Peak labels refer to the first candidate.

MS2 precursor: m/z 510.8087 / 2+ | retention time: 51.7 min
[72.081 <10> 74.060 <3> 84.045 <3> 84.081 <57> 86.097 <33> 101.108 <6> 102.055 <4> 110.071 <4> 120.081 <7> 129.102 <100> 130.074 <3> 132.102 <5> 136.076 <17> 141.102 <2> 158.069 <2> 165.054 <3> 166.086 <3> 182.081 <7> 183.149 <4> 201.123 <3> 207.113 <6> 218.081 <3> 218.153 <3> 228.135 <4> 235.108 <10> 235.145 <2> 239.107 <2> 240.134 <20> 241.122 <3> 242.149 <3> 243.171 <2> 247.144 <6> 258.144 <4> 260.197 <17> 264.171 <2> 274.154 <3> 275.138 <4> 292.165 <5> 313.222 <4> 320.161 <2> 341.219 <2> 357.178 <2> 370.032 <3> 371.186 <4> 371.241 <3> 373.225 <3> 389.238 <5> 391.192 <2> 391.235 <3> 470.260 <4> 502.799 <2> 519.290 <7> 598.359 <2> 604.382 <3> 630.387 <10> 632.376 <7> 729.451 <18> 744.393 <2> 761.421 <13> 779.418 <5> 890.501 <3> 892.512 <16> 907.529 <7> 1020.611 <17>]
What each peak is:
y1: 132.102
y2: 260.197
y3: 389.238
y6: 630.387
y7: 729.451
y8: 892.512
b2: 292.165
b3: 391.235
b5: 519.290
b6: 632.376
b7: 761.421
y2-NH3: 243.171
b2-H2O: 274.154
b2-NH3: 275.138
b3-H2O: 373.225
b7-NH3: 744.393
a1: 101.108
a2: 264.171
a6: 604.382
parent: 1020.611
int. VGA: 228.135
int. GAI: 242.149
int. YVG: 320.161
int. VGAI: 341.219
V immonium: 72.081
E-H2O immonium: 84.045
K-NH3 immonium: 84.081
L/I immonium: 86.097
E immonium: 102.055
Y immonium: 136.076
Proposed peptides: {"KYVGAIEKL": "99%"}
Modified residues: none
Molecular formula: C48H81N11O13
Explained intensity: 54%
Cleavages seen: 7 of 8
Source protein: Integrin beta-1-binding protein 1 (ITGB1BP1, O14713)
Position in protein: 66-74
Measured neutral mass: 1019.603 Da

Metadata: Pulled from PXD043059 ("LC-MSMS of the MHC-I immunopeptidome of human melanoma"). Source species: Homo sapiens. Recorded for this sample: extract: MHC class I immunoprecipitated peptides. Was there a digestion step? No, the peptides were measured without protease treatment. Acquisition was done on orbitrap.